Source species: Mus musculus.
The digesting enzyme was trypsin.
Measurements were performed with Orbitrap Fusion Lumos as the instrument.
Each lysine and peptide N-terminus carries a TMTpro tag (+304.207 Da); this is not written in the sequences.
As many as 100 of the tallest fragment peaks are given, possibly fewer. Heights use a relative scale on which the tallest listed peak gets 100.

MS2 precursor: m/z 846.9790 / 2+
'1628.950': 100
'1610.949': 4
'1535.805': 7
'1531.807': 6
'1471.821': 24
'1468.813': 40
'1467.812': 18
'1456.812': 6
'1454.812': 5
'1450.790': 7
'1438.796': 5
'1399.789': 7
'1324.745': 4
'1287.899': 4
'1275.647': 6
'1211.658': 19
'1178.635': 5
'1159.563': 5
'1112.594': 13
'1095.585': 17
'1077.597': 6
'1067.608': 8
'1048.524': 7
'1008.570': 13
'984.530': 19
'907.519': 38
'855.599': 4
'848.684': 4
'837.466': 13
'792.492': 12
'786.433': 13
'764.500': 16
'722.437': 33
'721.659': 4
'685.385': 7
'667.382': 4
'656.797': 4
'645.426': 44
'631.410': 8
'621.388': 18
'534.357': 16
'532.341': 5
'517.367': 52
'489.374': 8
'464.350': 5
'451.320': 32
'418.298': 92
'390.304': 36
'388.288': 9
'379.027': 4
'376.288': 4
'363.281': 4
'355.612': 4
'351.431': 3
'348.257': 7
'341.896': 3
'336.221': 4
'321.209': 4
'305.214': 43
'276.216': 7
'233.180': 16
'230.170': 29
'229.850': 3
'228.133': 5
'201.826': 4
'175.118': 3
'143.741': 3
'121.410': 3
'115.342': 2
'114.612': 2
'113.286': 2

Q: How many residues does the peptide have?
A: 9 amino acid residues.

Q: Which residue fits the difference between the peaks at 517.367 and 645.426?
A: The gap equals 128.059 and corresponds to glutamine (Q), which has a residue mass of 128.059.

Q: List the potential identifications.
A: LVQFDTSM[Oxidation]K
Probability: 99%

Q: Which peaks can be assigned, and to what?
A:
305.214: cleaved tag
390.304: a1
418.298: b1
451.320: y1
489.374: a2
517.367: b2
534.357: y2-CH4SO
621.388: y3-CH4SO
645.426: b3
667.382: y3-H2O
685.385: y3
722.437: y4-CH4SO
764.500: a4
786.433: y4
792.492: b4
837.466: y5-CH4SO
907.519: b5
984.530: y6-CH4SO
1008.570: b6
1048.524: y6
1067.608: a7
1077.597: b7-H2O
1095.585: b7
1112.594: y7-CH4SO
1159.563: y7-NH3
1178.635: b8-CH4SO
1211.658: y8-CH4SO
1275.647: y8

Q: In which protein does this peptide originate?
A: Mitochondrial amidoxime reducing component 2 (Mtarc2, Q922Q1), residues 179 to 187.

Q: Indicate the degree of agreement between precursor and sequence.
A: Expected m/z 846.9779; deviation +1.2 ppm.

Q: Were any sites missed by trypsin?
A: Count: 0.

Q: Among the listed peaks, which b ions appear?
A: b1, b2, b3, b4, b5, b6 and b7.